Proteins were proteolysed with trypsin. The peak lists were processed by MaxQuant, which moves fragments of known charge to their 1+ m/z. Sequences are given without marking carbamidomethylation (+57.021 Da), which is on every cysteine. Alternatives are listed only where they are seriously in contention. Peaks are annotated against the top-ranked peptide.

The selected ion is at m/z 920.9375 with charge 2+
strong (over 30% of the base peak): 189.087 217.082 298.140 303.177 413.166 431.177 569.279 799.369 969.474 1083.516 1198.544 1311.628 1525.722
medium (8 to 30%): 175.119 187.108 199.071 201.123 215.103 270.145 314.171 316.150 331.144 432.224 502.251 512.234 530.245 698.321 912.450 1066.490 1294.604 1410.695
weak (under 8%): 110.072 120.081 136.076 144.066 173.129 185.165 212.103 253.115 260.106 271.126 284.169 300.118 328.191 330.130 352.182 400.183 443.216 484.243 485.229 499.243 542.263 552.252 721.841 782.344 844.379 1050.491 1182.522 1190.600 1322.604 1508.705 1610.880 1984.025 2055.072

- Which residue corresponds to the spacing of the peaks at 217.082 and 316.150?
  A gap of 99.068 fits valine (V), residue mass 99.068.

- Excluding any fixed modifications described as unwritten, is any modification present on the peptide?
  No.

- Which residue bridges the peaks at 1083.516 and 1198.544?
  The difference is 115.028, which corresponds to aspartate (D), residue mass 115.027.

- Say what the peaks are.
  175.119 y1 +R
303.177 y2 +Q
432.224 y3 +E
569.279 y4 +H
698.321 y5 +E
799.369 y6 +T
912.450 y7 +L
969.474 y8 +G
1083.516 y9 +N
542.263 y9 2+
1198.544 y10 +D
1311.628 y11 +L
1410.695 y12 +V
1525.722 y13 +D
217.082 b2 +DT
316.150 b3 +V
431.177 b4 +D
530.245 b5 +V
552.252 y4-NH3
782.344 y6-NH3
1066.490 y9-NH3
1294.604 y11-NH3
1508.705 y13-NH3
199.071 b2-H2O
298.140 b3-H2O
413.166 b4-H2O
512.234 b5-H2O
189.087 a2
502.251 a5
173.129 internal TV-CO
187.108 internal VD-CO
201.123 internal TV
215.103 internal VD
314.171 internal VDV
400.183 internal LDNG
443.216 internal DVLD
110.072 immonium H

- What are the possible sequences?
    DTVDVLDNGLTEHEQR (prob. 0.99)